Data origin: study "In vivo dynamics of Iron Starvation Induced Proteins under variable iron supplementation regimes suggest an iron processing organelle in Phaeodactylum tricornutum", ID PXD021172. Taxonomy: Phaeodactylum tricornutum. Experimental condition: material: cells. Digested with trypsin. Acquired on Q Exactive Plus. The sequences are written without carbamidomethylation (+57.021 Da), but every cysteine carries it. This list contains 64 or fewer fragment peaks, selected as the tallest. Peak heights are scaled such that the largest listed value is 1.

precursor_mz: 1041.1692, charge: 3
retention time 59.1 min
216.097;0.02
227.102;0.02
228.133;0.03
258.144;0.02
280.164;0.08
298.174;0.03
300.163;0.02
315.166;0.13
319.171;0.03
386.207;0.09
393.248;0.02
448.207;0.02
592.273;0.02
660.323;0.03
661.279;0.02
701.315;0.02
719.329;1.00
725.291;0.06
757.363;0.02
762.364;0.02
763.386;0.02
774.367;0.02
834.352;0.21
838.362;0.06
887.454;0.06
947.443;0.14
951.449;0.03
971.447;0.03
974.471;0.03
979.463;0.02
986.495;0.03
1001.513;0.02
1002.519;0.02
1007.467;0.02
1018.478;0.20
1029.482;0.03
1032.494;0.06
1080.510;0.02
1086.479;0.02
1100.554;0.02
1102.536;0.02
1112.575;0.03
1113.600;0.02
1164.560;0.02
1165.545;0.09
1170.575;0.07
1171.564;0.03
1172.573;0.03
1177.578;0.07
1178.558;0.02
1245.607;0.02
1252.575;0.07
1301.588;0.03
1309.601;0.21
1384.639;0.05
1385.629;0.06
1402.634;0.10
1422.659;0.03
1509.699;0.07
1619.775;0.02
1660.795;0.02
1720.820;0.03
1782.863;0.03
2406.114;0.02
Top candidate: SNLAENNEVDKSTPISLGSFALDPSSESGR (0.99)
Molecular formula: C130H209N37O52; Precursor error: +0.3 ppm; Share of listed intensity explained: 71%; Bonds covered: 17 of 29; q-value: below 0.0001; Observed mass: 3120.486 Da
Annotation: 216.097 (y4-NH3++) | 228.133 (int NL) | 258.144 (int SLG) | 280.164 (int PIS-H2O) | 298.174 (int PIS) | 315.166 (b3) | 319.171 (y3) | 386.207 (b4) | 448.207 (y4) | 701.315 (y7-H2O) | 719.329 (y7) | 834.352 (y8) | 947.443 (y9) | 971.447 (b9) | 1018.478 (y10) | 1086.479 (b10) | 1165.545 (y11) | 1252.575 (y12) | 1301.588 (b12) | 1309.601 (y13) | 1384.639 (b13-H2O) | 1385.629 (b13-NH3) | 1402.634 (b13) | 1422.659 (y14) | 1509.699 (y15)